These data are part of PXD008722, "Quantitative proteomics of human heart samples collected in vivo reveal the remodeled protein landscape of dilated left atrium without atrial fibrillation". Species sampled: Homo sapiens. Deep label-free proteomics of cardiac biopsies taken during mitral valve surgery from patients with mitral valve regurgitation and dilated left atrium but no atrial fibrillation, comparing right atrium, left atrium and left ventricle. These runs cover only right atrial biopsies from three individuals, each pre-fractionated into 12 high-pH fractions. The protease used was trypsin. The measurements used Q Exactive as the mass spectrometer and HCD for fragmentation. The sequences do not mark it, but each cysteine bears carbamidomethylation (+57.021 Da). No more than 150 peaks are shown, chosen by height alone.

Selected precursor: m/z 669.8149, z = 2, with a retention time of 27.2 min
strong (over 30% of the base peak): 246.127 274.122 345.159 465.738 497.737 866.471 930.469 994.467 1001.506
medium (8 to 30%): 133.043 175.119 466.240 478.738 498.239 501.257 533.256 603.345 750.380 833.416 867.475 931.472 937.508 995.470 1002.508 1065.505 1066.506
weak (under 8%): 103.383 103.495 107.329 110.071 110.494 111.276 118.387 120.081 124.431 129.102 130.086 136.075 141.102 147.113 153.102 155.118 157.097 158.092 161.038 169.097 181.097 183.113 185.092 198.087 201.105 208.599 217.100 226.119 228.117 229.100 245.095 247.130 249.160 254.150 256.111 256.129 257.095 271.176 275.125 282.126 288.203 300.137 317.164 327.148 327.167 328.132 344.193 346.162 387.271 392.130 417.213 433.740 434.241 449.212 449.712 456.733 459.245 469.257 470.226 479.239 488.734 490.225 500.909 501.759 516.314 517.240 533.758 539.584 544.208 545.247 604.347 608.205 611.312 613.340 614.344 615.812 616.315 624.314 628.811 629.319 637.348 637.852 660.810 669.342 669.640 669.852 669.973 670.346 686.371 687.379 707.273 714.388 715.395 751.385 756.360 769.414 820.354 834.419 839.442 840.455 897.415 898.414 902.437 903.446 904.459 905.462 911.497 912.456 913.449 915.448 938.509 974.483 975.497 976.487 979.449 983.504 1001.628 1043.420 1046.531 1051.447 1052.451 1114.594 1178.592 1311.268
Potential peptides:
  CLAPM[+15.9949]M[+15.9949]SEVIR | 0.99
Mods: oxidation on M5 and oxidation on M6
Formula: C54H95N15O18S3
Calculated mass: 1337.6142 Da
Precursor mass error: +0.8 ppm
Matched intensity: 76%
Backbone bonds with an ion: 10 of 10
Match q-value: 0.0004
Protein: Trifunctional enzyme subunit alpha, mitochondrial (HADHA, P40939)
Species: Homo sapiens
Precursor neutral mass: 1337.615 Da
Residues whose order the peaks leave open: none
Fragment matches:
y1 +R	175.119
y2 +I	288.203
y3 +V	387.271
y4 +E	516.314
y5 +S	603.345
y6 +M[+15.9949]	750.380
y7 +M[+15.9949]	897.415
y7++	449.212
y8 +P	994.467
y8++	497.737
y9 +A	1065.505
y9++	533.256
y10 +L	1178.592
b2 +CL	274.122
b3 +A	345.159
y1-NH3	158.092
y2-NH3	271.176
y7-CH4SO	833.416
y7-CH4SO++	417.213
y8-CH4SO	930.469
y8-CH4SO++	465.738
y8-H2O++	488.734
y9-CH4SO	1001.506
y9-CH4SO++	501.257
y10-CH4SO	1114.594
b2-H2O	256.111
b3-H2O	327.148
a1	133.043
a2	246.127
a3	317.164
precursor-H2O++	660.810
internal AP-CO	141.102
internal AP	169.097
internal PM[+15.9949]-CO	217.100
internal PM[+15.9949]	245.095
internal PM[+15.9949]M[+15.9949]	392.130
internal PM[+15.9949]M[+15.9949]SE	608.205
internal PM[+15.9949]M[+15.9949]SEV	707.273
a2 iso1	247.130
b2 iso1	275.125
b3 iso1	346.162
y7++ iso1	449.712
y8-CH4SO++ iso1	466.240
y8++ iso1	498.239
y9-CH4SO++ iso1	501.759
y9++ iso1	533.758
y5 iso1	604.347
y6 iso1	751.385
y7-CH4SO iso1	834.419
y7 iso1	898.414
y8-CH4SO iso1	931.472
y8 iso1	995.470
y9-CH4SO iso1	1002.508
y9 iso1	1066.506